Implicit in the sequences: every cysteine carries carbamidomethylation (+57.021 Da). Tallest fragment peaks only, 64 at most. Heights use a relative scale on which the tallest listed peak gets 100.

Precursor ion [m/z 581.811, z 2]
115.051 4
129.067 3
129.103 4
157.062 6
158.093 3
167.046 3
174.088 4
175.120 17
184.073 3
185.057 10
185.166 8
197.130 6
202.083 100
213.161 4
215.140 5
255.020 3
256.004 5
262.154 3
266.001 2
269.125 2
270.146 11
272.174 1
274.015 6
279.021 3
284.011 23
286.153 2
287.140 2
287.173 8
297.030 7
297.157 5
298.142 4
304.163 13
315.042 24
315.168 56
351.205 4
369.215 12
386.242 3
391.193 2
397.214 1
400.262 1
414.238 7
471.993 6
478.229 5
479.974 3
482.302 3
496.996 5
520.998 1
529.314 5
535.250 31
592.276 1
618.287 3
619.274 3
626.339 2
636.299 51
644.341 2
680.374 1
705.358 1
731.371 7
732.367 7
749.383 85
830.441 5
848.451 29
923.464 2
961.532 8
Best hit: SNLVLTGSSER (near certain)
Formula: C47H83N15O19; Matched intensity: 74%; Bonds covered: 9 of 10; Protein match: Complement C2 (C2, P06681); Position in protein: 179-189; Organism: Homo sapiens; Neutral mass: 1161.607 Da; Order not shown by the fragments: S1-N2
What each peak is: 175.120 -> y1 | 304.163 -> y2 | 391.193 -> y3 | 478.229 -> y4 | 535.250 -> y5 | 636.299 -> y6 | 749.383 -> y7 | 848.451 -> y8 | 961.532 -> y9 | 202.083 -> b2 | 315.168 -> b3 | 414.238 -> b4 | 158.093 -> y1-NH3 | 286.153 -> y2-H2O | 287.140 -> y2-NH3 | 618.287 -> y6-H2O | 619.274 -> y6-NH3 | 731.371 -> y7-H2O | 830.441 -> y8-H2O | 184.073 -> b2-H2O | 185.057 -> b2-NH3 | 297.157 -> b3-H2O | 298.142 -> b3-NH3 | 397.214 -> b4-NH3 | 174.088 -> a2 | 287.173 -> a3 | 386.242 -> a4 | 185.166 -> int. LV-CO | 197.130 -> int. LT-H2O | 213.161 -> int. LV | 215.140 -> int. LT

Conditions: This one is from Homo sapiens. Dissociation method: HCD.